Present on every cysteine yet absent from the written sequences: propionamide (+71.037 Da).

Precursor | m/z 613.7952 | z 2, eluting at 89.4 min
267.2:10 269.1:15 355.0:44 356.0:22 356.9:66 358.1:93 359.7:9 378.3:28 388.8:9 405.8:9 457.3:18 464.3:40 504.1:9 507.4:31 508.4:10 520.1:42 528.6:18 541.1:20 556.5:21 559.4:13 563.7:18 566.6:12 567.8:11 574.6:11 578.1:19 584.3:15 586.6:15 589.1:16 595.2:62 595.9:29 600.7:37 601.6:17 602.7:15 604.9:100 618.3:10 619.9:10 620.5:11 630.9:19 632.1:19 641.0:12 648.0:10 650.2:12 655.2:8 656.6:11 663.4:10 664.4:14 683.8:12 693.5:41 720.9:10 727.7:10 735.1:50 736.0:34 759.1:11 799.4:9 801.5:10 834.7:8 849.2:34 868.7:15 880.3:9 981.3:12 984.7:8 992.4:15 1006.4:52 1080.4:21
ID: GYDGVMLLGCK, probability 95%
Theoretical neutral mass: 1225.5835 Da; Error: -6.2 ppm; Share of listed intensity explained: 18%; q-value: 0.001; Protein: Hydrogenase iron-sulfur subunit (Defa_00590, A0ABQ0E4F5); Order taken from the database: G1-Y2, D3-V5, M6-L8, G9-C10
Peak annotations: 735.1 y6, 1006.4 y9, 849.2 b8, 1080.4 b10, 604.9 precursor-H2O++

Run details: Organism(s): Desulfovibrio falkowii. Tests whether Desulfovibrio desulfuricans strain G11 fixes CO2 through the reductive glycine pathway. Label-free proteomes of cells grown autotrophically (H2/CO2/sulphate) were compared with cells grown heterotrophically with added acetate (acetate/H2/CO2/sulphate), in biological replicates; only two heterotrophic runs are in this set. Conditions of this sample: strain: G11 (DSM 7057); material: cells; medium: heterotrophic (acetate/H2/CO2/sulphate); time: late exponential phase. The digestion used trypsin. Fragmentation was carried out by CID, with LTQ Orbitrap as the instrument. Low-resolution MS/MS; allow 0.5 m/z on fragment masses.